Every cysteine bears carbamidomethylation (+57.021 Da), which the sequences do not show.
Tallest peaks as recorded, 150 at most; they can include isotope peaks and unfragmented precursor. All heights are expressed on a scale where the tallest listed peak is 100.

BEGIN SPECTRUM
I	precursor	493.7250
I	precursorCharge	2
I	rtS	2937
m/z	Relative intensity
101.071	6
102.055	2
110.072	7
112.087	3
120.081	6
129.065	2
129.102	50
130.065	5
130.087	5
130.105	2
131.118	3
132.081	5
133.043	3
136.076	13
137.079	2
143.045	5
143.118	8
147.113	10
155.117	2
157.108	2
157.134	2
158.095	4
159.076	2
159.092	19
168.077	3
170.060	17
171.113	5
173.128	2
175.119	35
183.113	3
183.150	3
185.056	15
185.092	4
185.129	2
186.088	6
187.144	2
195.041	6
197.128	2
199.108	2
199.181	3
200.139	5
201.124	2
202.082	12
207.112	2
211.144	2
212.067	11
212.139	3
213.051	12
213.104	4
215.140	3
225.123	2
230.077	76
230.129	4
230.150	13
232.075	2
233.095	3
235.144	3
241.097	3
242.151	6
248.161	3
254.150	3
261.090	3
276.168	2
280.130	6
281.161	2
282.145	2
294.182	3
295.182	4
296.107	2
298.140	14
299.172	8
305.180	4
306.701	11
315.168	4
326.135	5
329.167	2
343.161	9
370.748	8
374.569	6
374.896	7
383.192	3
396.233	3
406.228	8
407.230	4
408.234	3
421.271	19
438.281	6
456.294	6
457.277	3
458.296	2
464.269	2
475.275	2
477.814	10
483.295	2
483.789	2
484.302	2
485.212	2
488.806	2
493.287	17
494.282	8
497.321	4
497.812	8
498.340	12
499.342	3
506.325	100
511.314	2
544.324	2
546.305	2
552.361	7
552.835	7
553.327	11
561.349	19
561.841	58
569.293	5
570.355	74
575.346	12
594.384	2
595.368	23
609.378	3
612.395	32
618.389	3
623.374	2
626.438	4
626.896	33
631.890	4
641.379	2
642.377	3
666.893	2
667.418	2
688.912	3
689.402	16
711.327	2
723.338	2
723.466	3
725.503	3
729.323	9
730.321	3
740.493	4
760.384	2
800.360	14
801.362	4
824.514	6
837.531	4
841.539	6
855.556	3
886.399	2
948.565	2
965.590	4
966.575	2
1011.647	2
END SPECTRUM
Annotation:
m/z 147.113: y1
m/z 248.161: y2
m/z 305.180: y3
m/z 406.228: y4
m/z 569.293: y5
m/z 729.323: y6
m/z 800.360: y7
m/z 129.102: y1-H2O
m/z 130.087: y1-NH3
m/z 230.150: y2-H2O
m/z 230.129: a2
m/z 485.212: p-NH3^2+
m/z 133.043: imm C(cam)
m/z 136.076: imm Y
m/z 159.092: imm W
m/z 130.105: y1-H2O isotope
m/z 137.079: imm Y isotope
m/z 407.230: y4 isotope
m/z 730.321: y6 isotope
m/z 801.362: y7 isotope
Peptide call: WACYTGTK
Probability: 90%
Calculated mass: 985.4328 Da
Precursor mass error: +2.7 ppm
Share of listed intensity explained: 15%
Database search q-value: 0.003
Protein: Dipeptidyl peptidase 1 (DPMN_120443, A0A9D4JS42)
Neutral mass: 985.435 Da

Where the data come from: Organism: Dreissena rostriformis bugensis. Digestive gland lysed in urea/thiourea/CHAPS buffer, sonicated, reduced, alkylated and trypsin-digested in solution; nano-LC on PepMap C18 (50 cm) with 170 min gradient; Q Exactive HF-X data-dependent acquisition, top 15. Sample conditions: material: digestive gland. Digestion enzyme: trypsin. The data come from Q Exactive HF-X.